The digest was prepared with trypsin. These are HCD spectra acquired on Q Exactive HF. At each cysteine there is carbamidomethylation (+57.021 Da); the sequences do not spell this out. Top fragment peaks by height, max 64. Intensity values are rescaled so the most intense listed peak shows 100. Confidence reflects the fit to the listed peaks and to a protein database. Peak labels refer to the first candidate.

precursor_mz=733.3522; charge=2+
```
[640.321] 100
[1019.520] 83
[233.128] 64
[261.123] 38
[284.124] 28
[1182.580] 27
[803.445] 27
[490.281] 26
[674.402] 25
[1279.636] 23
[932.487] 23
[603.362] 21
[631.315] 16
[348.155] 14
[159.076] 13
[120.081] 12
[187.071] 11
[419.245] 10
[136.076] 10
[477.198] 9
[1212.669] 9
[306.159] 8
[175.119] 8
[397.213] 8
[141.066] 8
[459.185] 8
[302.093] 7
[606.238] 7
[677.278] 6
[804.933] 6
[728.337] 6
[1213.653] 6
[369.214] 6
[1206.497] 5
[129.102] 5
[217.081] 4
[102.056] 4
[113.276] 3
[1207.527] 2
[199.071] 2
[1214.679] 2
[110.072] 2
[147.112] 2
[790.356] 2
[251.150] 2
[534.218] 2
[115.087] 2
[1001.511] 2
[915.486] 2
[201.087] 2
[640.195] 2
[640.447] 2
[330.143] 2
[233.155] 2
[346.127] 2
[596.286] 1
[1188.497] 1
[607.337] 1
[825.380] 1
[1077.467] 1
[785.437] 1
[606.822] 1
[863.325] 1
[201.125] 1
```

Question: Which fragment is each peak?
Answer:
m/z 175.12: y1 +R
m/z 306.16: y2 +M
m/z 419.25: y3 +L
m/z 490.28: y4 +A
m/z 603.36: y5 +I
m/z 674.40: y6 +A
m/z 803.45: y7 +E
m/z 932.49: y8 +E
m/z 1019.52: y9 +S
m/z 1182.58: y10 +Y
m/z 1279.64: y11 +P
m/z 640.32: y11 2+
m/z 187.07: b2 +GE
m/z 284.12: b3 +P
m/z 534.22: b5 +YS
m/z 785.44: y7-H2O
m/z 1001.51: y9-H2O
m/z 631.32: y11-H2O 2+
m/z 159.08: a2
m/z 199.07: internal-SE-H2O
m/z 201.09: internal-EA
m/z 217.08: internal-SE
m/z 233.13: internal-PY-CO
m/z 261.12: internal-PY
m/z 330.14: internal-PYS-H2O
m/z 346.13: internal-SEE
m/z 348.16: internal-PYS
m/z 477.20: internal-EPYS
m/z 606.24: internal-PYSEE
m/z 677.28: internal-PYSEEA
m/z 102.06: Imm-E
m/z 136.08: Imm-Y

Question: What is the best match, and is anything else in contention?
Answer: GEPYSEEAIALMR - firm

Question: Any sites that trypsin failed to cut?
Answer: Missed sites: 0.